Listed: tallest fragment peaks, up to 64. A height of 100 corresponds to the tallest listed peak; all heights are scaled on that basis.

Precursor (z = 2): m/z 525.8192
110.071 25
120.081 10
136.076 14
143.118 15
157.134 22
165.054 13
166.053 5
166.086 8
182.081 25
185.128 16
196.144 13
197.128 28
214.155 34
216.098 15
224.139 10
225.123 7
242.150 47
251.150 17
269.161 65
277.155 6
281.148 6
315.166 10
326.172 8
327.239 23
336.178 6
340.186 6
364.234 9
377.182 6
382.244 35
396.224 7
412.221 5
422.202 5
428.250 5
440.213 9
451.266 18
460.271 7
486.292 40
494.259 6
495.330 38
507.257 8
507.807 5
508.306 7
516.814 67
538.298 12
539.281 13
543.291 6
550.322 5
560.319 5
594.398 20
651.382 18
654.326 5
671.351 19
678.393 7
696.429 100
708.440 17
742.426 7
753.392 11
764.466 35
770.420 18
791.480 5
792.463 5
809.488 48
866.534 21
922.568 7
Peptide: QLTNVILHL
Probability: 0.99
Precursor mass error: +0.5 ppm; Source protein: Mitochondrial dynamics protein MIEF1 (MIEF1, Q9NQG6); Position in protein: 384-392
Peak assignments: 516.814 [precursor-H2O 2+]; 269.161 [y2]; 809.488 [y7]; 242.150 [b2]; 495.330 [y4]; 764.466 [b7-H2O]; 382.244 [y3]; 214.155 [a2]; 110.071 [H immonium]; 594.398 [y5]; 651.382 [b6-H2O]; 451.266 [b8-H2O 2+]; 251.150 [y2-H2O]; 708.440 [y6]; 216.098 [internal-TN]; 539.281 [b5-NH3]; 538.298 [b5-H2O]; 224.139 [b2-H2O]; 315.166 [internal-TNV]; 364.234 [y3-H2O]; 440.213 [b4-NH3]; 326.172 [b3-NH3]; 225.123 [b2-NH3]; 460.271 [b8 2+]; 922.568 [y8]; 791.480 [y7-H2O]; 428.250 [internal-LTNV]; 792.463 [y7-NH3]

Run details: The sample originates from Homo sapiens. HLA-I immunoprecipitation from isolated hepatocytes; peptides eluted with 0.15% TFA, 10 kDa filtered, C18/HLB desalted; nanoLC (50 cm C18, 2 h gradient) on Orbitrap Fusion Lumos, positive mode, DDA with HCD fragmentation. Sample conditions: extract: HLA-I bound peptides (immunoprecipitation). The peptides were not produced by a protease digestion step. Fragmentation: HCD; instrument: Orbitrap Fusion Lumos.